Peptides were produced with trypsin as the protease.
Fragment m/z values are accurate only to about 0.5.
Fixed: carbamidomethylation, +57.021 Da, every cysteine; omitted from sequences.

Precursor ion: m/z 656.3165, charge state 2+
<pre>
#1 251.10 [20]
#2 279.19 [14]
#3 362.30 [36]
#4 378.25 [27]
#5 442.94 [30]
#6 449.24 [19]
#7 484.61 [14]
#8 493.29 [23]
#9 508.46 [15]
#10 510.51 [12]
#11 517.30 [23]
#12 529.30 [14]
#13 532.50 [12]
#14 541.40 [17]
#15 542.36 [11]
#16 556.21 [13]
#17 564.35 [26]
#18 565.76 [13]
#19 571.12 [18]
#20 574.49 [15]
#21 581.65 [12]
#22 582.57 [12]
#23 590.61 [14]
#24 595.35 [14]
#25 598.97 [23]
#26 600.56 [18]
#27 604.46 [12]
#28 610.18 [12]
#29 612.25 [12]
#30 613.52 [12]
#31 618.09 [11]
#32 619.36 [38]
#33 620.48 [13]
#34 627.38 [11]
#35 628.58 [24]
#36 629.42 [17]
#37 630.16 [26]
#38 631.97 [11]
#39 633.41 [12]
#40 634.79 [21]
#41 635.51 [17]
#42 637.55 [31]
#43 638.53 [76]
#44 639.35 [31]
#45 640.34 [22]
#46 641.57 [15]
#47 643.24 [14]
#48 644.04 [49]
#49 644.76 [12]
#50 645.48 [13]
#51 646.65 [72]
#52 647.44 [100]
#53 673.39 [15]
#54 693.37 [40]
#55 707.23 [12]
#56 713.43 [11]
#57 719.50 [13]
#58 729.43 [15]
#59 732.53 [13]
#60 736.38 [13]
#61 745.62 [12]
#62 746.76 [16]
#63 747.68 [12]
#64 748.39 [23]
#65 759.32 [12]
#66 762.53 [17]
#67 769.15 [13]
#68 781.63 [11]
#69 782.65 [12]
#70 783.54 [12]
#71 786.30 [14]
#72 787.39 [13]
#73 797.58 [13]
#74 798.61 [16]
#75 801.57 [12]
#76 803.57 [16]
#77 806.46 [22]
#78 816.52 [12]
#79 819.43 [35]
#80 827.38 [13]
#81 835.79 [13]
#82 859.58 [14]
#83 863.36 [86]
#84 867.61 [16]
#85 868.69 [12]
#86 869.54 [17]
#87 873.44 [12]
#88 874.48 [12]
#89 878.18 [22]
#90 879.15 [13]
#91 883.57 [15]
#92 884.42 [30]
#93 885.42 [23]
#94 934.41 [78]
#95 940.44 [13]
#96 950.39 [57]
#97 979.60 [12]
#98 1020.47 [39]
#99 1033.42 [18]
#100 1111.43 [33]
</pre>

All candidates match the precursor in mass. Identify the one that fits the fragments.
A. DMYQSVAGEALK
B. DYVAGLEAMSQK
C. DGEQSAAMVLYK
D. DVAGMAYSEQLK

Final answer: B, DYVAGLEAMSQK. The counts of b and y ions that match are 2 for A, 17 for B, 3 for C and 3 for D.

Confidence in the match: confident, 99%
Fragment ions:
- y3 +SQK, 362.30
- y4 +M, 493.29
- y5 +A, 564.35
- y6 +E, 693.37
- y7 +L, 806.46
- y8 +G, 863.36
- y9 +A, 934.41
- y11(2+) +YV, 598.97
- b2 +DY, 279.19
- b3 +V, 378.25
- b4 +A, 449.24
- b6 +GL, 619.36
- b7 +E, 748.39
- b8 +A, 819.43
- b9 +M, 950.39
- a2, 251.10
- precursor-H2O(2+), 647.44
- b6 13C, 620.48